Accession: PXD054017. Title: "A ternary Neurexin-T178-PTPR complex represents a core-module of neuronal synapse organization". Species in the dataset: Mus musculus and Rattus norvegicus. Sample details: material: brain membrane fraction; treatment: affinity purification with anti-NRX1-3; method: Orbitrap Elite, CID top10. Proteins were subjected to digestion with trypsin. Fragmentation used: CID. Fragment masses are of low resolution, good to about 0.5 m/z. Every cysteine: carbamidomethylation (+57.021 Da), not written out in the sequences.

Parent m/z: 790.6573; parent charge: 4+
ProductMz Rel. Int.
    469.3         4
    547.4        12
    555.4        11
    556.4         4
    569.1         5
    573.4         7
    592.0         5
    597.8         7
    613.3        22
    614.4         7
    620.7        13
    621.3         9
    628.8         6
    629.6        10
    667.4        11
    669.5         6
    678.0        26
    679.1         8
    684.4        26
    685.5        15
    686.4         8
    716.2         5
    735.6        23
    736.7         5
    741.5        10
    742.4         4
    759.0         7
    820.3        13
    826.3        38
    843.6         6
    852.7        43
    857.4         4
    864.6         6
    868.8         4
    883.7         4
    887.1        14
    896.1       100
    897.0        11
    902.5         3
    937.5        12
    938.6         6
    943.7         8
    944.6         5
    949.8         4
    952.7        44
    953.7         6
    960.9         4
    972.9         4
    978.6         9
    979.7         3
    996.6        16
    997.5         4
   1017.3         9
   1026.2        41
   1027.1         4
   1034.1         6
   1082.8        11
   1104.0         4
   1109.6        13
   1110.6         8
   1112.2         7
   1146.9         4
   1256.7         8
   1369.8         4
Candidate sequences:
1. LLSQNQPSQIFLSM(+15.99)SDNFRPVQPLNNR (confidence 99%)
PTMs: oxidation on M14
Precursor mass error: +2.2 ppm
Matched intensity: 74%
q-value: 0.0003
Neutral mass: 3158.600 Da
Residues whose order the peaks leave open: L1-Q6, P7-Q9, M14-S15, N17-F18, P20-V21, P23-R27
Ion assignments: 613.3 y5, 741.5 y6, 937.5 y8, 469.3 y8^2, 547.4 y9^2, 678.0 y11^2, 735.6 y12^2, 852.7 y14^2, 896.1 y15^2, 952.7 y16^2, 1026.2 y17^2, 1082.8 y18^2, 826.3 y21^3, 684.4 b6, 996.6 b9, 1109.6 b10, 555.4 b10^2, 1256.7 b11, 1369.8 b12, 1034.1 b18^2, 1112.2 b19^2, 887.1 y15-H2O^2, 667.4 b6-NH3, 943.7 y16-H2O^2 or y24-H2O^3, 978.6 y25^3 or b9-H2O, 614.4 y5 isotope, 685.5 b6 isotope, 742.4 y6 isotope, 938.6 y8 isotope, 997.5 b9 isotope, 1110.6 b10 isotope